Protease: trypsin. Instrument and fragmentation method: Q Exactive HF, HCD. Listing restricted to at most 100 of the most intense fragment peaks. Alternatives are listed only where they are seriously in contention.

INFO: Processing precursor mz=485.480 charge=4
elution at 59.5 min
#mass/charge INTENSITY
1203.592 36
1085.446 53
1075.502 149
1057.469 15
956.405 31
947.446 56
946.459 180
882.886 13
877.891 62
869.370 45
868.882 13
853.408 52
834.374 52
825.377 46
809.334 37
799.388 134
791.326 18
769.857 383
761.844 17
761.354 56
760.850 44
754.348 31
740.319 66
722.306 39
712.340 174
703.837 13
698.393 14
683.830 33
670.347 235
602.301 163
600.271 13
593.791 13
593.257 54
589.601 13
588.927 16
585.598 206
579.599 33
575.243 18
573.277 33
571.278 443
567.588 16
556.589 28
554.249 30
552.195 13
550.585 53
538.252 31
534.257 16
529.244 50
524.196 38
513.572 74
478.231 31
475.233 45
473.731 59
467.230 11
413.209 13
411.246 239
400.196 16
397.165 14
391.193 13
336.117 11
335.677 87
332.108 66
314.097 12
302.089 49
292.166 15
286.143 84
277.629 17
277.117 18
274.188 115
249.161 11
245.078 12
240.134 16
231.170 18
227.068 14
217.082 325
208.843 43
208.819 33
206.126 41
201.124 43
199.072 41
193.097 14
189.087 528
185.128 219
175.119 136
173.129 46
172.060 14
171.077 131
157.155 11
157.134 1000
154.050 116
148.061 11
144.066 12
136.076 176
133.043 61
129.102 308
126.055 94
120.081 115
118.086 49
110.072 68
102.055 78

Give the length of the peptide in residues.
16 residues in total.

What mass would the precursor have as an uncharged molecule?
Applying (m/z − 1.00728) × 4 yields 1937.891 Da.

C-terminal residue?
It is arginine (R).

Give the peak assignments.
- 175.119: y1 +R
- 274.188: y2 +V
- 411.246: y3 +H
- 206.126: y3^2
- 571.278: y4 +C(+57.02)
- 286.143: y4^2
- 670.347: y5 +V
- 335.677: y5^2
- 799.388: y6 +E
- 400.196: y6^2
- 946.459: y7 +F
- 473.731: y7^2
- 1075.502: y8 +E
- 538.252: y8^2
- 1203.592: y9 +K
- 602.301: y9^2
- 683.830: y10^2 +Y
- 712.340: y11^2 +G
- 475.233: y11^3
- 769.857: y12^2 +D
- 513.572: y12^3
- 834.374: y13^2 +E
- 556.589: y13^3
- 877.891: y14^2 +S
- 585.598: y14^3
- 185.128: b2 +AL
- 882.886: b15^2
- 588.927: b15^3
- 554.249: y4-NH3
- 277.629: y4-NH3^2
- 391.193: y6-H2O^2
- 529.244: y8-H2O^2
- 593.791: y9-NH3^2
- 703.837: y11-NH3^2
- 760.850: y12-H2O^2
- 825.377: y13-H2O^2
- 868.882: y14-H2O^2
- 869.370: y14-NH3^2
- 157.134: a2
- 173.129: internal LS-CO
- 189.087: internal SE-CO
- 199.072: internal SE-H2O
- 201.124: internal LS
- 217.082: internal SE
- 227.068: internal ED-H2O
- 245.078: internal ED
- 277.117: internal EF
- 292.166: internal YK
- 314.097: internal SED-H2O
- 332.108: internal SED
- 336.117: internal DGY
- 397.165: internal VC(+57.02)H
- 478.231: internal GYKE
- 534.257: internal KEFE
- 102.055: E immonium
- 110.072: H immonium
- 120.081: F immonium
- 133.043: C(cam) immonium
- 136.076: Y immonium
- 761.354: y12-H2O^2 isotope

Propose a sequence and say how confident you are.
  ALSEDGYKEFEVC(+57.02)HVR	99%

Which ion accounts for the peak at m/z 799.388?
Peak at m/z 799.388, assigned y6: the last 6 residues (EVCHVR), charge 1+.

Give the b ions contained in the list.
b2 and b15.